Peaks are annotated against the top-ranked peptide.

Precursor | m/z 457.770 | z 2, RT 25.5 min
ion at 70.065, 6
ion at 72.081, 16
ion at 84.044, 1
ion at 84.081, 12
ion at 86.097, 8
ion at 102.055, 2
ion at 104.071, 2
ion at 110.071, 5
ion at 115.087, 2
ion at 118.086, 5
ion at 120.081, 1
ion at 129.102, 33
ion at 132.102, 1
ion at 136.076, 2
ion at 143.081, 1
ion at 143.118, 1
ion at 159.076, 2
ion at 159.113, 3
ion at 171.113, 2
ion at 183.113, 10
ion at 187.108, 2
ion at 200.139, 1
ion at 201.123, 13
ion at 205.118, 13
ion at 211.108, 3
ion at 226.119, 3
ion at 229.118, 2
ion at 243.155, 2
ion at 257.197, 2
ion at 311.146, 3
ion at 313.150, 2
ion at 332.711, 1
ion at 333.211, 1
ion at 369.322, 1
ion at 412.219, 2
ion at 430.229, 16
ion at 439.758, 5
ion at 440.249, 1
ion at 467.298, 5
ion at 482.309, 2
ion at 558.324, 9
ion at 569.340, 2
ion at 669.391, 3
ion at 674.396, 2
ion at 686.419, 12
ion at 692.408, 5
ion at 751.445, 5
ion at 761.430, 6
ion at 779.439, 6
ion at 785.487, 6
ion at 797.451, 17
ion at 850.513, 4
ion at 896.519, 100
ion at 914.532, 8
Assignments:
797.451,b8
430.229,y5
72.081,Imm-V
201.123,a2
205.118,y2
686.419,y7
84.081,Imm-K-17
558.324,y6
914.532,prec
70.065,Imm-P
785.487,y8
779.439,b8-18
118.086,y1
467.298,b4-18
692.408,b7-18
669.391,y7-17
211.108,b2-18
226.119,int. PGA
313.150,int. PGAS
187.108,y2-18
243.155,b4^2
412.219,y5-18
229.118,b2
102.055,a1
84.044,Imm-E-18
Rank 1: EVKKPGASV
ID confidence: 0.99
Other possibilities: none close
Modifications: none
Matched intensity: 45%
Bonds covered: 6 of 8
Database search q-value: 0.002
Precursor neutral mass: 913.525 Da

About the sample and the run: The study's record names Homo sapiens and Human immunodeficiency virus 1. No protease digestion was performed before the peptides were measured. The peptides were measured on Q Exactive HF.